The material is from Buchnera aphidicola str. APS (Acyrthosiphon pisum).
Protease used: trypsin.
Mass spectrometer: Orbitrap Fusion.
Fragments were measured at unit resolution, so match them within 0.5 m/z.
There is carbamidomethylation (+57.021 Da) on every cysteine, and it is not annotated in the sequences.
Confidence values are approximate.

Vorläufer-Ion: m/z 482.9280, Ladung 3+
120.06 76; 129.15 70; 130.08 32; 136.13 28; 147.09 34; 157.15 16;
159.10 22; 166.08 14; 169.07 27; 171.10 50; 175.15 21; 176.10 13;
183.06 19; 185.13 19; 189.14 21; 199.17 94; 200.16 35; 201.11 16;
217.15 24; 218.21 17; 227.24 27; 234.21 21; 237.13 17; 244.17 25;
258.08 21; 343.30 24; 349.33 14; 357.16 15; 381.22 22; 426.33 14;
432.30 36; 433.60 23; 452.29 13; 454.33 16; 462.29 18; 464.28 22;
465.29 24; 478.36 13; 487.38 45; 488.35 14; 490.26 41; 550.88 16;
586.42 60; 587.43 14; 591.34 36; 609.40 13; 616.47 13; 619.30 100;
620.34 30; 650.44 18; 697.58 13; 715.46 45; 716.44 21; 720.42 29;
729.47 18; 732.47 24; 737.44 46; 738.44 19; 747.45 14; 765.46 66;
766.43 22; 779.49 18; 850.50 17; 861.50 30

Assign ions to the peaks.
619.30 = b5, 120.06 = imm F, 129.15 = a1 or y1-H2O, 586.42 = y5, 715.46 = y6, 487.38 = y4, 490.26 = b4, 147.09 = y1, 620.34 = b5 iso1, 861.50 = b7, 244.17 = y2, 343.30 = b3, 732.47 = b6, 716.44 = y6 iso1, 462.29 = a4, 587.43 = y5 iso1, 488.35 = y4 iso1

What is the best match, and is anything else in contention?
REGFELEVSRPK (prob. 99%)

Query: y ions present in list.
y1, y2, y4, y5 and y6.